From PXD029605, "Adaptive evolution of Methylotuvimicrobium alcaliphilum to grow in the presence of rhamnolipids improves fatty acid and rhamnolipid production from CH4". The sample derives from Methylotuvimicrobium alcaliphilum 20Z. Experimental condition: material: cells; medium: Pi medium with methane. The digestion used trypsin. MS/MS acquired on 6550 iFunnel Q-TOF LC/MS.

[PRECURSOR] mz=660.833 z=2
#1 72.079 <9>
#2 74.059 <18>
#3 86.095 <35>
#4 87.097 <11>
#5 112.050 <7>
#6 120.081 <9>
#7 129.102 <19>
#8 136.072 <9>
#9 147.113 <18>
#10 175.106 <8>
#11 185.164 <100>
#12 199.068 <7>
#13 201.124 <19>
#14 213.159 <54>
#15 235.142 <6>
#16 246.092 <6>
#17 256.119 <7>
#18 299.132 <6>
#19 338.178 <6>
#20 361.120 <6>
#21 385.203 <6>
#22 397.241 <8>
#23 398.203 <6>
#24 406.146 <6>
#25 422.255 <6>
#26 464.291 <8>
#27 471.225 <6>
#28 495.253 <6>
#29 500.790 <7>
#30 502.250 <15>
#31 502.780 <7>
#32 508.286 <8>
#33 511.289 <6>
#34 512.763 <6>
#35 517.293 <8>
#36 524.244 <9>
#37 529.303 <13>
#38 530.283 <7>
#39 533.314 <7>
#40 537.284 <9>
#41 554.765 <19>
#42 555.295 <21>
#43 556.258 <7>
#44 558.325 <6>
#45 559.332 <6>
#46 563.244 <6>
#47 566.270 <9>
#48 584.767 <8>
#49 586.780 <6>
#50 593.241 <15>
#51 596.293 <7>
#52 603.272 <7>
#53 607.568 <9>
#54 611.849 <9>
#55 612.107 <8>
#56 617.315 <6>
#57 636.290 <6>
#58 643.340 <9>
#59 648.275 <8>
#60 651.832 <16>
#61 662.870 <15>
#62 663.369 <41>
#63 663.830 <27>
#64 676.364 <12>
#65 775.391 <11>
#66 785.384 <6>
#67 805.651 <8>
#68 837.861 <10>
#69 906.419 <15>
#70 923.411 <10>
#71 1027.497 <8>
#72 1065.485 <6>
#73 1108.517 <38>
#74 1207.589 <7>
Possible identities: {"IVTTDDPDVAFK": "99%"}
PTMs: none
Chemical formula: C59H93N13O21
Monoisotopic mass: 1319.6609 Da
Matched intensity: 44%
Protein: Malate dehydrogenase (mdh, G4T3S9)
Residues: 70-81
Species: Methylotuvimicrobium alcaliphilum
Marked peaks: Imm-V at 72.079; Imm-T at 74.059; Imm-L/I at 86.095; Imm-F at 120.081; y1-18 at 129.102; y1 at 147.113; a2 at 185.164; b2 at 213.159; b4-18 at 397.241; y4 at 464.291; b5 at 530.283; y10^2 at 554.765; prec-18^2 at 651.832; y6 at 676.364; y8 at 906.419; b10 at 1027.497; y10 at 1108.517; y11 at 1207.589